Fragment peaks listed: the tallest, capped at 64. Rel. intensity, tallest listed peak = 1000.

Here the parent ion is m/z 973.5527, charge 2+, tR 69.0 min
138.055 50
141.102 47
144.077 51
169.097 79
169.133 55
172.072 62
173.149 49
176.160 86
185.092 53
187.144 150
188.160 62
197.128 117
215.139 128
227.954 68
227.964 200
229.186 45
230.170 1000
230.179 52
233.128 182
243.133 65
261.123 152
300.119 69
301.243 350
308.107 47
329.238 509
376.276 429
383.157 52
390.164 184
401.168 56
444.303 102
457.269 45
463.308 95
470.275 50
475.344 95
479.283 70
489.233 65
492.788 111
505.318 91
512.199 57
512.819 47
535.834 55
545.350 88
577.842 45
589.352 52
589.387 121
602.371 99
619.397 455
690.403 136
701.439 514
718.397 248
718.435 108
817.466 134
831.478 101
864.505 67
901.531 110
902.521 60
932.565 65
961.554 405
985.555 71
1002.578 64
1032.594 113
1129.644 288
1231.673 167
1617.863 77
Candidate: [+229.1629]-VPYEVPAPYPVEK[+229.1629] (prob. 0.99)
Modifications: a TMT 6/10/11-plex tag on the N-terminus and a TMT 6/10/11-plex tag on K13
Formula: C88[13C]8H146N16[15N]2O24
Explained intensity: 53%
Source protein: RH73259p (Vajk1, Q9V3G8)
Protein positions: 133-145
Precursor neutral mass: 1945.091 Da
Peaks accounted for:
230.170,cleaved tag
701.439,y4+
329.238,b1+
376.276,y1+
961.554,y6+
301.243,a1+
1129.644,y8+
718.397,b4+
390.164,int PYE
690.403,a4+
817.466,b5+
1032.594,y7+
505.318,y2+
1617.863,y12+
985.555,b7+
864.505,y5+
489.233,int PYEV
589.352,b3+

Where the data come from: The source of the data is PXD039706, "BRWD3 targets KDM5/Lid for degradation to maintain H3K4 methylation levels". Species: Drosophila melanogaster. Sample conditions: material: embryos; time: 18-24 h after egg laying; extract: anti-HA immunoprecipitation; mixed conditions: BRWD3-HA IP and Oregon-R control IP, 3 replicates each. The peptides result from digestion with trypsin. Note that the data were acquired on Orbitrap Fusion with HCD fragmentation.